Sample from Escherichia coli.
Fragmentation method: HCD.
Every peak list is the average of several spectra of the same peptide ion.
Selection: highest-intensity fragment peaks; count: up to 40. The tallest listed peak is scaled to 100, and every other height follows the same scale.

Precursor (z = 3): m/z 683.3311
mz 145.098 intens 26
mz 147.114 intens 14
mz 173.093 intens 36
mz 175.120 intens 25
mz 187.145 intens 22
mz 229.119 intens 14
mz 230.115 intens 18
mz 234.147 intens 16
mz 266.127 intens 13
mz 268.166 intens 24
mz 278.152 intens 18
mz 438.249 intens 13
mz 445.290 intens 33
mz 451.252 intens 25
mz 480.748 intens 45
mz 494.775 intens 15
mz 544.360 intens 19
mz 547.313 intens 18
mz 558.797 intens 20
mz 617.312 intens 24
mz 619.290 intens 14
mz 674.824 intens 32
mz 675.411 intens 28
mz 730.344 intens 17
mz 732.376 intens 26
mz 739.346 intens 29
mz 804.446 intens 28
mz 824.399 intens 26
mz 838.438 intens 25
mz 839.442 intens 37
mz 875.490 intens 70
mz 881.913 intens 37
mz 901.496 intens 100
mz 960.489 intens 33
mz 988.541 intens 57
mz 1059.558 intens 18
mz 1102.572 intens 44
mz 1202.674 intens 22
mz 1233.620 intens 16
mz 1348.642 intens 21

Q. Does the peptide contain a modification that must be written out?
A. Affirmative: deamidation on N8.

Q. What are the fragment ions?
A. y1 = 175.120; y4 = 445.290; y5 = 544.360; y7 = 804.446; y8 = 901.496; y8++ = 451.252; y10 = 1102.572; y11 = 1233.620; y11++ = 617.312; y12 = 1348.642; y12++ = 674.824; y13++ = 739.346; y15++ = 824.399; y16++ = 881.913; b2 = 173.093; y13-H2O++ = 730.344; b3-H2O = 268.166; a2 = 145.098; int ID = 229.119

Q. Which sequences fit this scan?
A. {"ATIDGLEN(deam)MNSPEMVAAKR": "near certain"}